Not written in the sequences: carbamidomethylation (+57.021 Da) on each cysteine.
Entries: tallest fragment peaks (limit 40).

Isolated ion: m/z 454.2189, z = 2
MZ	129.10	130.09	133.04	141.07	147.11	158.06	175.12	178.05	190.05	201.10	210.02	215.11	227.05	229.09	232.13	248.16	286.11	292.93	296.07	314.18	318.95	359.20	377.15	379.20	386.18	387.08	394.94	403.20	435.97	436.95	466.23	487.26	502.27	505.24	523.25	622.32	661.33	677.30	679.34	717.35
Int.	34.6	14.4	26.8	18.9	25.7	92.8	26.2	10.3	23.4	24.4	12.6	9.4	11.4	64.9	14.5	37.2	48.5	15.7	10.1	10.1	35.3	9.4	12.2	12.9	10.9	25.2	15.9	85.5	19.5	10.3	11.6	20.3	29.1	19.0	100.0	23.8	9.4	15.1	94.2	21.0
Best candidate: [Carbamyl]-GGAGVGSMTK
Probability: 90%
Mods: carbamylation on the N-terminus
Chemical formula: C35H62N12O14S
Monoisotopic mass: 906.4229 Da
Precursor error: +0.4 ppm
Bonds covered: 8 of 9
Organism: Homo sapiens
Residues the ladder does not order: G1-G2
Ion assignments:
m/z 523.25: y5+
m/z 679.34: y7+
m/z 158.06: b2+
m/z 229.09: b3+
m/z 286.11: b4+
m/z 248.16: y2+
m/z 129.10: y1-H2O+
m/z 147.11: y1+
m/z 201.10: a3+
m/z 622.32: y6+
m/z 505.24: y5-H2O+
m/z 130.09: y1-NH3+
m/z 379.20: y3+
m/z 377.15: internal-GSMT
m/z 466.23: y4+
m/z 661.33: y7-H2O+

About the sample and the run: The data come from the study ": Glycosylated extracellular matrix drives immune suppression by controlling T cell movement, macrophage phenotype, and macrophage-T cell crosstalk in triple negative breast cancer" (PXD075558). This sample is of Homo sapiens origin. The sample was digested using trypsin. Measurements were performed with Q Exactive as the instrument.